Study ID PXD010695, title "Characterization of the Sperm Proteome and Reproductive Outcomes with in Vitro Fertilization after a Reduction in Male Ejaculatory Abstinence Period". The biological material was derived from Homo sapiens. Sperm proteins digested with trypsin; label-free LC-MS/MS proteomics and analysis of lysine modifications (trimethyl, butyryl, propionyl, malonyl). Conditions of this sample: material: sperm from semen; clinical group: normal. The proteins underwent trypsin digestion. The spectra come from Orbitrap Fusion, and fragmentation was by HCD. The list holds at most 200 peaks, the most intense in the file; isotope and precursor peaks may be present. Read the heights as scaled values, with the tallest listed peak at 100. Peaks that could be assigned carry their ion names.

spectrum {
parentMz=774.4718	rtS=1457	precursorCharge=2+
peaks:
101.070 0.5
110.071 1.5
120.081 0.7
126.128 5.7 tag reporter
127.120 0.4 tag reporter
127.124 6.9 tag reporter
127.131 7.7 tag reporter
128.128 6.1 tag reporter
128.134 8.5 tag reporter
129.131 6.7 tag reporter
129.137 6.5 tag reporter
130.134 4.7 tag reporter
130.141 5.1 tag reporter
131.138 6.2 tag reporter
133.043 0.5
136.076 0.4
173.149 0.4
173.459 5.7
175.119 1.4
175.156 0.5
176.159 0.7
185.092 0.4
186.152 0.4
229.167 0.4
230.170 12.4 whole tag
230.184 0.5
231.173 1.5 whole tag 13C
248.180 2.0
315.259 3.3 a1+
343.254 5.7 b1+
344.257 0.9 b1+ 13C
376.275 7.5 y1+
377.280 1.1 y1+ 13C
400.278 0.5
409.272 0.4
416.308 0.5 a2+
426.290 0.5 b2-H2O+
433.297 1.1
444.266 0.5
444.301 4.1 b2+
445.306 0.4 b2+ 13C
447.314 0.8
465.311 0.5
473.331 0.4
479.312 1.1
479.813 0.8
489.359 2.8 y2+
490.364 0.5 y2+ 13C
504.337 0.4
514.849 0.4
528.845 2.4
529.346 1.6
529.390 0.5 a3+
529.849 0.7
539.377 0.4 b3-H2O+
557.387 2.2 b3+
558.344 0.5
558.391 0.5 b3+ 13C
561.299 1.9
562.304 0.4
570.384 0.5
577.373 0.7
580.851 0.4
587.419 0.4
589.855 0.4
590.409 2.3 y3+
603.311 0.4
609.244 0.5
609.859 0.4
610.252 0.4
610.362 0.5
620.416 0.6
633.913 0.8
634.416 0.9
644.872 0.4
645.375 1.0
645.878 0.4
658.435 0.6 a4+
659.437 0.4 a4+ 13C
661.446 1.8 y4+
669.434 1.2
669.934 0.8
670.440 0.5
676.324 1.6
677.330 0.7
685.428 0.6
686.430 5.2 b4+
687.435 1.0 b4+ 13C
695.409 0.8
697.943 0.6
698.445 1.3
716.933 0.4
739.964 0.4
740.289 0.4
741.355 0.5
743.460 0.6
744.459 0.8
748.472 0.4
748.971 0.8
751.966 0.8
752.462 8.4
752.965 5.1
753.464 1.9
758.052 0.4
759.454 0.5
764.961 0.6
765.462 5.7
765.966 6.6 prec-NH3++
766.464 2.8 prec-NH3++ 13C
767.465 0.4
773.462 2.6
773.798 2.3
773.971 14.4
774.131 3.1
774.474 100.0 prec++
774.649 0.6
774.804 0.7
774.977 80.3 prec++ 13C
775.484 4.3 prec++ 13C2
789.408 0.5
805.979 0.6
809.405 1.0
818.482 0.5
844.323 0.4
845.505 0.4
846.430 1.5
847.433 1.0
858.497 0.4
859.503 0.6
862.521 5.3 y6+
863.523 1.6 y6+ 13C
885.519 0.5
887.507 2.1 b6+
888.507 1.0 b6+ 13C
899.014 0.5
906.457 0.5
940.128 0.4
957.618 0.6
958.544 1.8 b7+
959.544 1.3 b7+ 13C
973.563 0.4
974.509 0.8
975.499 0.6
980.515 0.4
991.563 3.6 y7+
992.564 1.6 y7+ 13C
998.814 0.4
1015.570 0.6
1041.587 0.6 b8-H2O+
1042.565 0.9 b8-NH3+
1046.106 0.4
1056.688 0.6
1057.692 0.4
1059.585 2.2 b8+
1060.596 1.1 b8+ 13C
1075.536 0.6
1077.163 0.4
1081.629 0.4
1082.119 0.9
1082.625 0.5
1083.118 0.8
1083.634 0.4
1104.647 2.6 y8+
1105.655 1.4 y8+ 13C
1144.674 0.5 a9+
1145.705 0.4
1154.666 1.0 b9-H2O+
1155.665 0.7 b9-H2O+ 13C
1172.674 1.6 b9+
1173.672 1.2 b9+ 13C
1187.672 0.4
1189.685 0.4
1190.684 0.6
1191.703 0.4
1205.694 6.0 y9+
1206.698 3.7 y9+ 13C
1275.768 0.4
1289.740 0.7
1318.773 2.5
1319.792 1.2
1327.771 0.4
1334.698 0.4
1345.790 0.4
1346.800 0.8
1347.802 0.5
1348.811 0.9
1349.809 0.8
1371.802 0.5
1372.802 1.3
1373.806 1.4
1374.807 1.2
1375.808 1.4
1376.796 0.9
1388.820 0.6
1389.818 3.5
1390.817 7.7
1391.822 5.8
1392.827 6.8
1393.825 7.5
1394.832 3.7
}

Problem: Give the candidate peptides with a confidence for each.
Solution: [+229.1629]-LTLESNATLK[+229.1629]
Probability: 99%

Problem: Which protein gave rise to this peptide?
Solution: Dynein regulatory complex subunit 2 (CCDC65, Q8IXS2), residues 325 to 334.

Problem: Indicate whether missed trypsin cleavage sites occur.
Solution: No missed sites.

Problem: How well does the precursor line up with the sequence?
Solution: The calculated m/z is 774.4741, so the error is -2.9 ppm.